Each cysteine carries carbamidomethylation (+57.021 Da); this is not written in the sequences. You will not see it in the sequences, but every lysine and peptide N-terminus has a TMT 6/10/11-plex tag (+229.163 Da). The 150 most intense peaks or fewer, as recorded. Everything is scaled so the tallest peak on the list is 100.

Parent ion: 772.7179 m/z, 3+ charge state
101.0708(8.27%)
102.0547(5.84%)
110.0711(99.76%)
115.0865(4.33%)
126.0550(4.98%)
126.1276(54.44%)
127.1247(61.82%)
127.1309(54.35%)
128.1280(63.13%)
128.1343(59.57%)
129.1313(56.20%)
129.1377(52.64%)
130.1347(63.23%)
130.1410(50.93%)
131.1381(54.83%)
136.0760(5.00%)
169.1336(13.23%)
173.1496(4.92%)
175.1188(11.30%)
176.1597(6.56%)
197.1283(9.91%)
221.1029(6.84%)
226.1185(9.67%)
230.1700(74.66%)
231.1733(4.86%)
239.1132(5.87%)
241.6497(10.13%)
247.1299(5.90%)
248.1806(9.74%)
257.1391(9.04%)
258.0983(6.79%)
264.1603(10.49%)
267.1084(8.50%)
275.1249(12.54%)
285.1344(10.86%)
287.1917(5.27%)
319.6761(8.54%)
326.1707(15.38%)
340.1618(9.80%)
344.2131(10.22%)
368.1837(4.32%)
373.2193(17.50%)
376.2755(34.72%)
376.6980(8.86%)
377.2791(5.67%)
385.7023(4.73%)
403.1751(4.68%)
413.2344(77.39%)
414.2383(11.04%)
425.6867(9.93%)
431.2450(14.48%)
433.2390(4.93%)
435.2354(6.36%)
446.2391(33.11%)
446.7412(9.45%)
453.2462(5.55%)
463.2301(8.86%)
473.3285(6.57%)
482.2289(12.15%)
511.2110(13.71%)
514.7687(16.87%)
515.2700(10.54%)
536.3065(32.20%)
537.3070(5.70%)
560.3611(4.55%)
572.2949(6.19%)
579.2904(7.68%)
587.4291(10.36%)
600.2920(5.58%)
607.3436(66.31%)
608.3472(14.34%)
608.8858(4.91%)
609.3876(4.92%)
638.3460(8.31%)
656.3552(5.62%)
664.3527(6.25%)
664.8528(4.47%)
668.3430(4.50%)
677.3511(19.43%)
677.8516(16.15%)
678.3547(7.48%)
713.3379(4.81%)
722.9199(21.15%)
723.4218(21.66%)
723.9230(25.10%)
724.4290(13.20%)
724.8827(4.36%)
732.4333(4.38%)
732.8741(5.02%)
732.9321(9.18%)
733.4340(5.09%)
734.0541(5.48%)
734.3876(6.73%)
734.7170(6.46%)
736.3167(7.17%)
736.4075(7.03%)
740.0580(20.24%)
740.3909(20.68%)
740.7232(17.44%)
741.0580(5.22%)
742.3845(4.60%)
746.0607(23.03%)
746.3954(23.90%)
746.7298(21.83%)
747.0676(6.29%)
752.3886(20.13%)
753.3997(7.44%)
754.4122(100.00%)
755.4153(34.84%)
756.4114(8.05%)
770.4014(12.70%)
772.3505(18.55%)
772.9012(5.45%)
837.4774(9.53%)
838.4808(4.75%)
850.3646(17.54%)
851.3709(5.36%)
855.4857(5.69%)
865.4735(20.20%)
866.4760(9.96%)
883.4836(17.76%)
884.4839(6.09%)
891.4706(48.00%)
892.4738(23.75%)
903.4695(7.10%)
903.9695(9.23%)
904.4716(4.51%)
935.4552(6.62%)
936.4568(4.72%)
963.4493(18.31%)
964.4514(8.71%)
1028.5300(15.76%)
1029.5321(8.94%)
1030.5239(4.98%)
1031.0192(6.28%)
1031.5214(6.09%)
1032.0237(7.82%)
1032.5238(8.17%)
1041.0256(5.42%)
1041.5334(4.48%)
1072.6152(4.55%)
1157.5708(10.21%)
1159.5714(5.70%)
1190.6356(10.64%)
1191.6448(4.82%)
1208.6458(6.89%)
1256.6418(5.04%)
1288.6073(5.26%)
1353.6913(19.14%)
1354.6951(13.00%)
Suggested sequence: GGS[+79.9663]PQNLPVEHHFACK
Match probability: 0.99
Other contenders: none
Modifications: phosphorylation on S3
Elemental formula: C93[13C]8H157N26[15N]2O30PS
Precursor error: +1.3 ppm
Bonds covered: 14 of 15
Order not shown by the fragments: P4-Q5
Assignments: 101.07: Q immonium | 102.05: E immonium | 110.07: H immonium | 126.13: tag reporter | 127.12: tag reporter | 127.13: tag reporter | 128.13: tag reporter | 128.13: tag reporter | 129.13: tag reporter | 129.14: tag reporter | 130.13: tag reporter | 130.14: tag reporter | 131.14: tag reporter | 169.13: PV-CO internal | 197.13: PV internal | 226.12: PQ internal | 230.17: intact tag | 231.17: intact tag isotope | 239.11: EH-CO internal | 247.13: HH-CO internal | 257.14: HF-CO internal | 267.11: EH internal | 275.12: HH internal | 285.13: HF internal | 287.19: b1 | 326.17: PVE internal | 340.16: PQN internal | 344.21: b2 | 376.28: y1 | 377.28: y1 isotope | 413.23: b3-H3PO4 | 414.24: b3-H3PO4 isotope | 446.24: y5^2 | 446.74: y5^2 isotope | 453.25: PQNL internal | 463.23: PVEH internal | 511.21: b3 | 514.77: y6^2 | 515.27: y6^2 isotope | 536.31: y2 | 537.31: y2 isotope | 579.29: y7^2 | 600.29: PVEHH internal | 607.34: y3 | 608.35: y3 isotope | 638.35: b5-H3PO4 | 664.35: b11-H3PO4^2 | 664.85: b11-H3PO4^2 isotope | 668.34: y9-H2O^2 | 677.35: y9^2 | 677.85: y9^2 isotope | 678.35: y9^2 2nd isotope | 713.34: b11^2 | 724.88: y10-H2O^2 | 732.87: b12-H3PO4^2 | 736.32: b5 | 740.06: parent-H3PO4^3 | 740.39: parent-H3PO4^3 isotope | 740.72: parent-H3PO4^3 2nd isotope | 741.06: parent-H3PO4^3 3rd isotope | 752.39: b6-H3PO4 | 754.41: y4 | 755.42: y4 isotope | 850.36: b6 | 851.37: b6 isotope | 865.47: b7-H3PO4 | 866.48: b7-H3PO4 isotope | 891.47: y5 | 892.47: y5 isotope | 903.47: y13^2 | 903.97: y13^2 isotope | 904.47: y13^2 2nd isotope | 935.46: a7 | 936.46: a7 isotope | 963.45: b7 | 964.45: b7 isotope | 1028.53: y6 | 1029.53: y6 isotope | 1157.57: y7 | 1159.57: b9 | 1190.64: b10-H3PO4 | 1191.64: b10-H3PO4 isotope | 1256.64: y8 | 1288.61: b10 | 1353.69: y9 | 1354.70: y9 isotope

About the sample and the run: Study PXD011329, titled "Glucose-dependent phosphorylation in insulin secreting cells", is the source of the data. The sample originates from Rattus norvegicus. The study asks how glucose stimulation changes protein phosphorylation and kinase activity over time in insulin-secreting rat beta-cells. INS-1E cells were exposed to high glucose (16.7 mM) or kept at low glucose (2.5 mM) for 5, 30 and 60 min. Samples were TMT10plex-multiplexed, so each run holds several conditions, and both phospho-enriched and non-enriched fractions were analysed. Experimental condition: strain: INS-1E; material: cell lysate; medium: Krebs-Ringer bicarbonate HEPES buffer; extract: TiO2 phosphopeptide-enriched; multiplexed conditions: high glucose 16.7 mM and low glucose 2.5 mM at 5, 30 and 60 min. The proteins were cleaved with trypsin. Data were collected on LTQ Orbitrap Elite.